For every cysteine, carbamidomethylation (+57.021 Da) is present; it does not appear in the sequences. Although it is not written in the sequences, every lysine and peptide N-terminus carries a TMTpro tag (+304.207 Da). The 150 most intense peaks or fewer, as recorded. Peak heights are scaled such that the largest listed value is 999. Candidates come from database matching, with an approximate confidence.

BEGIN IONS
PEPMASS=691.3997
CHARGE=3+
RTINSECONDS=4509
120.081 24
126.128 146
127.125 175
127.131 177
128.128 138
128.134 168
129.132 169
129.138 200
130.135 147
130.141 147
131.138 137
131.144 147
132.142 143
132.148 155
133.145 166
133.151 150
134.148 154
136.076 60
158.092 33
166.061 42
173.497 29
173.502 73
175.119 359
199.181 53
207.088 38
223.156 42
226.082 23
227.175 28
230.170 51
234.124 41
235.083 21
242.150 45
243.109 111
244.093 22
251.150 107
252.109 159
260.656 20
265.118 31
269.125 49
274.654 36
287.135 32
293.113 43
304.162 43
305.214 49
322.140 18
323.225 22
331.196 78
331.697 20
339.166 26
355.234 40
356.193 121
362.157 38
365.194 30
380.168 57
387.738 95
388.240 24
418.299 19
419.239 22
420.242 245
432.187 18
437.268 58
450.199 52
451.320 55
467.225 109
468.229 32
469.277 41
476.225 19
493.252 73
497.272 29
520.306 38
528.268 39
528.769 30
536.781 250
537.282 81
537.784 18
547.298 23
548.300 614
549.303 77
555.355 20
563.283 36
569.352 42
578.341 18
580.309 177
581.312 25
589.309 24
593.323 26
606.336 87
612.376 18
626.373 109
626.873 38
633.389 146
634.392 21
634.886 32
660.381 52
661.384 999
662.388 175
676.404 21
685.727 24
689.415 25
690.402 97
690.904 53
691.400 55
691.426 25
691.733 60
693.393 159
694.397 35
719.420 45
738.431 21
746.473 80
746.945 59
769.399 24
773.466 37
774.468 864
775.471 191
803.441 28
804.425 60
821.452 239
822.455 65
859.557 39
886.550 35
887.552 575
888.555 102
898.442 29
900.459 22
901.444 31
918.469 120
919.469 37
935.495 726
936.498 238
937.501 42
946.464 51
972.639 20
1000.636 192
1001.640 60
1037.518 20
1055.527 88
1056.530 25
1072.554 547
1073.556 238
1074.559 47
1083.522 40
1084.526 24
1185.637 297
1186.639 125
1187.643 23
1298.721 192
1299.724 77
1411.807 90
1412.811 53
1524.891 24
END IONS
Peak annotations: 175.12 (y1 +R), 304.16 (y2 +E), 467.23 (y3 +Y), 580.31 (y4 +L), 693.39 (y5 +L), 821.45 (y6 +Q), 935.50 (y7 +N), 1072.55 (y8 +H), 536.78 (y8²⁺), 1185.64 (y9 +L), 593.32 (y9²⁺), 1298.72 (y10 +L), 1411.81 (y11 +L), 1524.89 (y12 +L), 420.24 (b1 +D), 548.30 (b2 +Q), 661.38 (b3 +L), 774.47 (b4 +L), 887.55 (b5 +L), 1000.64 (b6 +L), 569.35 (b7²⁺ +H), 626.37 (b8²⁺ +N), 746.95 (b10²⁺ +QL), 158.09 (y1-NH3), 287.14 (y2-NH3), 450.20 (y3-NH3), 563.28 (y4-NH3), 803.44 (y6-H2O), 804.43 (y6-NH3), 918.47 (y7-NH3), 1055.53 (y8-NH3), 528.27 (y8-NH3²⁺), 738.43 (b10-NH3²⁺), 520.31 (a2), 633.39 (a3), 746.47 (a4), 859.56 (a5), 972.64 (a6), 685.73 (precursor-NH3³⁺), 691.40 (precursor³⁺), 199.18 (LL-CO internal), 223.16 (LH-CO internal), 227.18 (LL internal), 242.15 (QL internal), 243.11 (NQ internal), 251.15 (LH internal), 252.11 (HN internal), 265.12 (YE-CO internal), 293.11 (YE internal), 355.23 (QLL internal), 356.19 (NQL internal), 365.19 (LHN internal), 380.17 (HNQ internal), 469.28 (NQLL internal), 493.25 (LHNQ internal), 136.08 (immonium Y), 305.21 (whole tag), 126.13 (tag reporter), 127.13 (tag reporter), 127.13 (tag reporter), 128.13 (tag reporter), 128.13 (tag reporter), 129.13 (tag reporter), 129.14 (tag reporter), 130.14 (tag reporter), 130.14 (tag reporter), 131.14 (tag reporter), 131.14 (tag reporter), 132.14 (tag reporter), 132.15 (tag reporter), 133.15 (tag reporter), 133.15 (tag reporter), 134.15 (tag reporter), 468.23 (y3 13C), 528.77 (y8-NH3²⁺ 13C), 537.28 (y8²⁺ 13C), 537.78 (y8²⁺ 13C2), 549.30 (b2 13C), 581.31 (y4 13C), 626.87 (b8²⁺ 13C), 634.39 (a3 13C), 662.39 (b3 13C), 691.73 (precursor³⁺ 13C), 694.40 (y5 13C), 775.47 (b4 13C), 822.46 (y6 13C), 888.56 (b5 13C), 919.47 (y7-NH3 13C), 936.50 (y7 13C), 937.50 (y7 13C2), 1001.64 (b6 13C), 1056.53 (y8-NH3 13C), 1073.56 (y8 13C), 1074.56 (y8 13C2), 1186.64 (y9 13C), 1187.64 (y9 13C2), 1299.72 (y10 13C), 1412.81 (y11 13C)
Putative peptide: DQLLLLHNQLLYER
Estimated confidence: very high, 99%
Mods: only the fixed ones
Theoretical neutral mass: 2071.1751 Da
Explained intensity: 88%
Bond coverage: 13 of 13
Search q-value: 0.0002
Stretches of unproven order: none

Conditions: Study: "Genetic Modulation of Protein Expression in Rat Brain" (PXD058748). Organism: Rattus norvegicus. Sample conditions: material: whole brain. The enzyme used for digestion was trypsin. Instrument and fragmentation method: Orbitrap Fusion, HCD.